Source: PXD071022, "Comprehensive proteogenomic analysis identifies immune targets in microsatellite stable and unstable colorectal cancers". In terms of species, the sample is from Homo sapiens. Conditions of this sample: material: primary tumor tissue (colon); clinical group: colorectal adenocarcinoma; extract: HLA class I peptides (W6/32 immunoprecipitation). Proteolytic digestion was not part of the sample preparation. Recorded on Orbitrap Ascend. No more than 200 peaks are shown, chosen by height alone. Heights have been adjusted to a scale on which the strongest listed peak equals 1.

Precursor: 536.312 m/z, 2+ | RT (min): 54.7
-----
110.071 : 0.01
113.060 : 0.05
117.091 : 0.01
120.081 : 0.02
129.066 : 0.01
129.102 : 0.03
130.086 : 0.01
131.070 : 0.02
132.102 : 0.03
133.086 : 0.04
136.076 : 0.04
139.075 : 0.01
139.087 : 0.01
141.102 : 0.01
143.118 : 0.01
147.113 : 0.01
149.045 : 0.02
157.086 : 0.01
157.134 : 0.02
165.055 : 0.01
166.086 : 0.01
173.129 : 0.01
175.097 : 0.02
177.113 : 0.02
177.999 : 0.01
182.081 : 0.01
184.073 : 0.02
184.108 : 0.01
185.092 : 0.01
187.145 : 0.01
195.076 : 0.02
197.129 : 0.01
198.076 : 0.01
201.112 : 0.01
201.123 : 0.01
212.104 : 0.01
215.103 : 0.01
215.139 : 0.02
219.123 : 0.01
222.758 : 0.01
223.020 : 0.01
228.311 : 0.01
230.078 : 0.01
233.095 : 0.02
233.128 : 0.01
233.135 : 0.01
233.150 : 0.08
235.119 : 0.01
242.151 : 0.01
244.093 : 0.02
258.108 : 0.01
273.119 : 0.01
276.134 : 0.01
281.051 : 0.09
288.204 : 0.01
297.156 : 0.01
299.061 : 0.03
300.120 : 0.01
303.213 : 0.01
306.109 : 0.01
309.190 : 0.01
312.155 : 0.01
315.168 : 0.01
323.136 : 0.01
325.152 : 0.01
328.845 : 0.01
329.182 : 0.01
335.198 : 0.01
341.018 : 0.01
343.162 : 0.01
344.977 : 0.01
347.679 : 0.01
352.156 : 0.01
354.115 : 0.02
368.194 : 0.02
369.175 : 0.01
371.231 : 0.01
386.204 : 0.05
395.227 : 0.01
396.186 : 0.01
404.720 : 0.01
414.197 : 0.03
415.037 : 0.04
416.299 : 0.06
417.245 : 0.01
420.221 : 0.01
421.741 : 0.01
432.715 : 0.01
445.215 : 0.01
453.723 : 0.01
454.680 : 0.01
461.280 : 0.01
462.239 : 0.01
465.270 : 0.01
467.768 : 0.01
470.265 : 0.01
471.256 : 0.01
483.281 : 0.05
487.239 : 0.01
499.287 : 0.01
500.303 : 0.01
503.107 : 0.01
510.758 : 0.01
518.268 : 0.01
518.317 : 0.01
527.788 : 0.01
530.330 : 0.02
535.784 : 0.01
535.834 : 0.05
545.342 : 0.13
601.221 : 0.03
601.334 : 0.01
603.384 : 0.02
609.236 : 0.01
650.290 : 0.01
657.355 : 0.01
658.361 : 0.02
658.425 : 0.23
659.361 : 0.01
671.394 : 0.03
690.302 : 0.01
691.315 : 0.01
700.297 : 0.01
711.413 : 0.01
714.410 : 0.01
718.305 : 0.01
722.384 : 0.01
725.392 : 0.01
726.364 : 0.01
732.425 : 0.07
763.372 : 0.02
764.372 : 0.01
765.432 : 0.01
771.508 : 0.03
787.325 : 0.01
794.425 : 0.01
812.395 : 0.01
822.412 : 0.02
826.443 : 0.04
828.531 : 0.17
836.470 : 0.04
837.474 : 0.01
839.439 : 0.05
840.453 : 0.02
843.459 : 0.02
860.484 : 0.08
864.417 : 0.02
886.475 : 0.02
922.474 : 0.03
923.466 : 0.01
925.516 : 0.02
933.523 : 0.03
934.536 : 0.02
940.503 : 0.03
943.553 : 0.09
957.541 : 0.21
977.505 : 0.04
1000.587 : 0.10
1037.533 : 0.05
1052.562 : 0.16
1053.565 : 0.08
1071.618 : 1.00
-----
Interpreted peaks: 1071.618 is precursor, 658.425 is y5, 828.531 is y7, 545.342 is y4, 1000.587 is y9, 943.553 is y8, 416.299 is y3, 386.204 is a5, 129.102 is y1-H2O, 771.508 is y6, 414.197 is b5, 244.093 is b3, 925.516 is b9, 230.078 is internal GDG, 303.213 is y2, 129.066 is b2, 147.113 is y1, 343.162 is internal GDGL, 396.186 is b5-H2O, 130.086 is y1-NH3
Proposed sequence: AGDGLIELRK
Confidence in the match: 0.99
Formula: C46H82N14O15; Bond coverage: 9 of 9; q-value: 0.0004; Organism: Homo sapiens; Measured neutral mass: 1070.609 Da
Apparently also in the isolation window: NPQERTLTL/2 at m/z 536.29, with 132.102 is y1, 212.104 is b2, 233.150 is y2, 603.384 is y5, 732.425 is y6, 839.439 is b7, 860.484 is y7, 957.541 is y8